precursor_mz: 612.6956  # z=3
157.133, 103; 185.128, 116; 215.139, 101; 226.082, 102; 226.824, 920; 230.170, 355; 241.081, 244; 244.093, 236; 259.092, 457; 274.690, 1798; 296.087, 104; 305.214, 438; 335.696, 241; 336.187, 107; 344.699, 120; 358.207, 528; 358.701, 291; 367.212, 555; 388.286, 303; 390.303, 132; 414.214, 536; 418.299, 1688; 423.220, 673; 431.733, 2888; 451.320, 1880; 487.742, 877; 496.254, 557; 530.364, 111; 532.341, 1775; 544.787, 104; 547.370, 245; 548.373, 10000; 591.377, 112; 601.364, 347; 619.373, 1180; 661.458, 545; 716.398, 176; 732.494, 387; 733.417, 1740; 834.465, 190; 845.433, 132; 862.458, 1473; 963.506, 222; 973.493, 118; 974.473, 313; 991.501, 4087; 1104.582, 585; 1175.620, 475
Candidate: [TMTpro]-INSNEELALPK[TMTpro]
Certainty: almost certain
Modified residues: a TMTpro tag on the N-terminus and a TMTpro tag on K11
Formula: C69[13C]14H140N16[15N]4O25
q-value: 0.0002
Order taken from the database: none
Peaks accounted for: 157.13 [internal LA-CO] | 185.13 [internal LA] | 226.08 [internal NE-H2O] | 241.08 [internal EE-H2O] | 244.09 [internal NE] | 259.09 [internal EE] | 274.69 [y2++] | 305.21 [cleaved tag] | 390.30 [a1] | 418.30 [b1] | 451.32 [y1] | 530.36 [y2-H2O] | 532.34 [b2] | 548.37 [y2] | 591.38 [a3] | 601.36 [b3-H2O] | 619.37 [b3] | 661.46 [y3] | 732.49 [y4] | 733.42 [b4] | 834.47 [a5] | 845.43 [b5-NH3] | 862.46 [b5] | 963.51 [a6] | 973.49 [b6-H2O] | 974.47 [b6-NH3] | 991.50 [b6] | 1104.58 [b7] | 1175.62 [b8]

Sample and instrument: Digestion enzyme: trypsin. Instrument used: Orbitrap Fusion Lumos.